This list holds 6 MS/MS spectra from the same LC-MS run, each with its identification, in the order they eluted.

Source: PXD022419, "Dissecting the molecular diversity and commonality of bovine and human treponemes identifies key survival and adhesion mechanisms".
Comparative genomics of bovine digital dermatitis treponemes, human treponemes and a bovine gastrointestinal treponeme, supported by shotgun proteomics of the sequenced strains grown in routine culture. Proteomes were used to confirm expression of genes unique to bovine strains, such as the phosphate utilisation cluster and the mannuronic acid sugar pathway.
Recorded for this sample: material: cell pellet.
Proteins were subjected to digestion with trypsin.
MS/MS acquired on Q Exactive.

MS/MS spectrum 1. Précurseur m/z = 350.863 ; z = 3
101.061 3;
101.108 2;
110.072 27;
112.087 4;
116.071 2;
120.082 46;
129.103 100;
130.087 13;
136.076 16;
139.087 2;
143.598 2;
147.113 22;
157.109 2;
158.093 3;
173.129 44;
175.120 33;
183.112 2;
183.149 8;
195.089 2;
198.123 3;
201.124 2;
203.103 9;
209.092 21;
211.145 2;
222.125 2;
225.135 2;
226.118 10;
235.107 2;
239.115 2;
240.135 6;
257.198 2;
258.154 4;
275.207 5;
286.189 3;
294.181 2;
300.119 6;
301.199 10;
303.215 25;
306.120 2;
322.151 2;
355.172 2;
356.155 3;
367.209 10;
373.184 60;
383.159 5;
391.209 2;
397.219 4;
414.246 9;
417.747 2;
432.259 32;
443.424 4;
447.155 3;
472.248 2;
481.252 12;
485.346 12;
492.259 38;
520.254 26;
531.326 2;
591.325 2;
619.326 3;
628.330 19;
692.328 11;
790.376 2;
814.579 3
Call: TRDFVEKR (99%)
Protein match: Amidohydrolase (cpsA, A0A0B7GQX8); Precursor neutral mass: 1049.567 Da; Residues the ladder does not order: T1-R2
Interpreted peaks: {"b3": 373.18, "F immonium": 120.08, "a4": 492.26, "y1": 175.12, "y3": 432.26, "b4": 520.25, "y2": 303.22, "y3-H2O": 414.25, "R-NH3 immonium": 112.09, "y6++": 397.22, "b2": 258.15, "y2-NH3": 286.19, "y1-NH3": 158.09, "b3-NH3": 356.16, "b5": 619.33, "a5": 591.33, "y2-NH3++": 143.60, "y4": 531.33, "K immonium": 101.11, "y1-H2O": 157.11, "b3-H2O": 355.17}

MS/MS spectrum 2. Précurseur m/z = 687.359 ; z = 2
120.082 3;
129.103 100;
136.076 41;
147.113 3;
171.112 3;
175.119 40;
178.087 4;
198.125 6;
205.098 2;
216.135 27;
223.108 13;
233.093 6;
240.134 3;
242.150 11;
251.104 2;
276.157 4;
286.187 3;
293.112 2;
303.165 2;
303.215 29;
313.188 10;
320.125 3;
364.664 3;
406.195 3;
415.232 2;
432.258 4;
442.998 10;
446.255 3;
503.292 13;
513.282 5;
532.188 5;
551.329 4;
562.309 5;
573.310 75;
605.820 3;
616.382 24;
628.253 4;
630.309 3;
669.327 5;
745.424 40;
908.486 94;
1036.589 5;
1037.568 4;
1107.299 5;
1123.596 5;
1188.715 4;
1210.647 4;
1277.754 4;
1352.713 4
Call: YSSKYELAEKR (99%)
Precursor neutral mass: 1372.703 Da; Residues the ladder does not order: none
Interpreted peaks: {"y7": 908.49, "Y immonium": 136.08, "y6": 745.42, "y1": 175.12, "y2": 303.22, "internal SK": 216.14, "y5": 616.38, "y4": 503.29, "a2": 223.11, "b2-H2O": 233.09, "internal SK-H2O": 198.13, "y8": 1036.59, "y9++": 562.31, "y10": 1210.65, "y3": 432.26, "y2-NH3": 286.19, "b3-H2O": 320.13, "internal YE": 293.11, "y3-NH3": 415.23, "internal SSK": 303.17, "b2": 251.10}

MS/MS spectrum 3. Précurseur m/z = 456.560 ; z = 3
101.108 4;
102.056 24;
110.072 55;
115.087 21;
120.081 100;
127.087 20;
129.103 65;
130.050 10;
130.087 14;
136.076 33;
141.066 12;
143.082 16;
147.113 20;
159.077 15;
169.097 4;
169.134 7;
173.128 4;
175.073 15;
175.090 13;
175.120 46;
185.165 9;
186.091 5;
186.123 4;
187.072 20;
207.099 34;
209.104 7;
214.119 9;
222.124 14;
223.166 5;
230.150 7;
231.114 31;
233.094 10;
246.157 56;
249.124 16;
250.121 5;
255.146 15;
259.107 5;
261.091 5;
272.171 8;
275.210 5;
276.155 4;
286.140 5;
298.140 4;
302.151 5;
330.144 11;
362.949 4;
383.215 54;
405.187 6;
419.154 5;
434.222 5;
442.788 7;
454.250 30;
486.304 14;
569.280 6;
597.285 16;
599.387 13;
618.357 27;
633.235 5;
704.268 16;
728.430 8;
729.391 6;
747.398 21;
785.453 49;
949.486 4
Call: EFAAAMEGANTKK (90%)
Protein match: Tetratricopeptide repeat protein (FUT82_12925, A0A0B7GWV2); Precursor neutral mass: 1366.658 Da; Residues the ladder does not order: E1-A4, A5-M6, G8-T11
Interpreted peaks: {"F immonium": 120.08, "y1-H2O": 129.10, "y6": 618.36, "a1": 102.06, "y7": 747.40, "y1": 147.11, "a2": 249.12, "y1-NH3": 130.09, "b3-H2O": 330.14, "internal AAA": 214.12, "y5-H2O++": 272.17, "y7-H2O": 729.39, "b2-H2O": 259.11, "y2": 275.21, "K immonium": 101.11, "y9": 949.49}
Likely co-fragmented peptide: KGEITIPR (2+, m/z 457.28): y1 175.12, b2 186.12, y4 486.30, y5 599.39, y6 728.43, y7 785.45

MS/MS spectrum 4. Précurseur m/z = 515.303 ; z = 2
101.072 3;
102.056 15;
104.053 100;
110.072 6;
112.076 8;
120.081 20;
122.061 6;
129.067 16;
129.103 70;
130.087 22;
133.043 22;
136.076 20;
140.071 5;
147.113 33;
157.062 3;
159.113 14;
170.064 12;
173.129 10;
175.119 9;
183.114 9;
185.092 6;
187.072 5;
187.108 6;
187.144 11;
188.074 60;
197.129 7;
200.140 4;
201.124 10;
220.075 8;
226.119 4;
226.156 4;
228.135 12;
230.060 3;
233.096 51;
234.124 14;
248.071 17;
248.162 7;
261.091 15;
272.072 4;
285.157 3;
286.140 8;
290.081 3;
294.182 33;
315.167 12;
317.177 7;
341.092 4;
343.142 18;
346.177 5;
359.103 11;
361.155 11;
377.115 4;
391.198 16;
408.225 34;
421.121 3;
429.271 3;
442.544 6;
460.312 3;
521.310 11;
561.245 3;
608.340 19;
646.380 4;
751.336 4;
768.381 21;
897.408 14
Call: INGVGEVLTK (90%)
Protein match: Uncharacterized protein (FUT82_11905, A0AAE6IUL9); Precursor neutral mass: 1028.591 Da; Residues the ladder does not order: I1-N2, G5-E6, V7-L8
Interpreted peaks: {"y1-H2O": 129.10, "y1": 147.11, "y1-NH3": 130.09, "E immonium": 102.06, "b2": 228.14, "y2": 248.16, "y6": 646.38, "a2": 200.14, "b3": 285.16, "y4": 460.31}
Likely co-fragmented peptide: MEC[Carbamidomethyl]SLNFK (2+, m/z 514.73): b2 261.09, y2 294.18, y3 408.23, b3 421.12, y4 521.31, y5 608.34

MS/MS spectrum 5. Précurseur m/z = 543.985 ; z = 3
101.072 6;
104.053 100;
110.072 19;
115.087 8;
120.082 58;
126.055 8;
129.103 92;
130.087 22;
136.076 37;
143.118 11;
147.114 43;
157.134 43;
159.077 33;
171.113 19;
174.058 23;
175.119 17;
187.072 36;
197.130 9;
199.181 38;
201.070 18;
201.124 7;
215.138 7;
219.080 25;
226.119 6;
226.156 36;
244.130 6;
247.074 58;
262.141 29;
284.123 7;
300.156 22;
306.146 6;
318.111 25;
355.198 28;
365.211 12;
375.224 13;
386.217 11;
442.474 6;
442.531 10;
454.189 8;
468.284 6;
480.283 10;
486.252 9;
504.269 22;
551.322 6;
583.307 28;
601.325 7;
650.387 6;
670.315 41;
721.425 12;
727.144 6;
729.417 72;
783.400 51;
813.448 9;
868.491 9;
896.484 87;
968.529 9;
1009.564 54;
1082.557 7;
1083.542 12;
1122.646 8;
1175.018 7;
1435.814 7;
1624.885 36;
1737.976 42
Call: VAIIGAGGAAQAVAYAVK (90%)
Protein match: shikimate dehydrogenase (NADP(+)) (FUT82_02890, A0A0B7H2V4); Precursor neutral mass: 1628.933 Da; Residues the ladder does not order: V1-A2, I3-Q11, Y15-V17
Interpreted peaks: {"y1-H2O": 129.10, "y1": 147.11, "Y immonium": 136.08, "y1-NH3": 130.09, "b2": 171.11, "y7": 721.43, "a2": 143.12, "y4": 480.28, "y5": 551.32, "Q immonium": 101.07, "y6": 650.39}
Likely co-fragmented peptide: MDALITERPADLLPKELDK (4+, m/z 542.80): b2 247.07, y2 262.14, b3 318.11, y3 375.22, y4 504.27, y6 729.42, y14 1624.89, y15 1737.98

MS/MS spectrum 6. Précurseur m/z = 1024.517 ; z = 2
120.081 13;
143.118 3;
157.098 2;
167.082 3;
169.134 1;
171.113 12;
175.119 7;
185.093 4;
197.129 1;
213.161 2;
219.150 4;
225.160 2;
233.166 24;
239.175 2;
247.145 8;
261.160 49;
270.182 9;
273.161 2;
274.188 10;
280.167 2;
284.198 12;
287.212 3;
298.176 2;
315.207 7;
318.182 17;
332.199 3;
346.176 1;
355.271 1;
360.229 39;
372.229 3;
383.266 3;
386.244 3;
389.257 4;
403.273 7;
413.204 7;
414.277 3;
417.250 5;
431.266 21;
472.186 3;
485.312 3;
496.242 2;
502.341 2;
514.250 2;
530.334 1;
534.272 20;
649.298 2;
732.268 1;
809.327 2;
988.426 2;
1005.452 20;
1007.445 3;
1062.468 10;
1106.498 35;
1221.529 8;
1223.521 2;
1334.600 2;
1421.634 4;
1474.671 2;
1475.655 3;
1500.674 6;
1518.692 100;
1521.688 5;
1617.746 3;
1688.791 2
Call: LFVAVPSLDTPVC[Carbamidomethyl]DMEVR (99%)
Precursor neutral mass: 2047.019 Da; Residues the ladder does not order: L1-F2, P11-V12, M15-E16
Interpreted peaks: {"y13": 1518.69, "b2": 261.16, "b3": 360.23, "y9": 1106.50, "a2": 233.17, "b4": 431.27, "y8": 1005.45, "y4": 534.27, "internal FVA": 318.18, "F immonium": 120.08, "internal VA": 171.11, "y2": 274.19, "internal VAV": 270.18, "internal FV": 247.15, "y10": 1221.53, "a4": 403.27, "y1": 175.12, "internal PSLD": 413.20, "y13-H2O": 1500.67, "internal FVAV": 417.25, "internal PS": 185.09, "y12": 1421.63, "internal FV-CO": 219.15, "internal VA-CO": 143.12, "internal PS-H2O": 167.08, "internal PVC[Carbamidomethyl]D": 472.19, "internal PSL-H2O": 280.17, "y6": 809.33, "internal PSLDT": 514.25, "y5": 649.30, "y15": 1688.79, "a5": 502.34, "internal PS-CO": 157.10, "y11": 1334.60, "y8-NH3": 988.43, "internal PSL": 298.18, "internal PVC[Carbamidomethyl]DME": 732.27, "internal VP": 197.13, "b5": 530.33, "internal VP-CO": 169.13}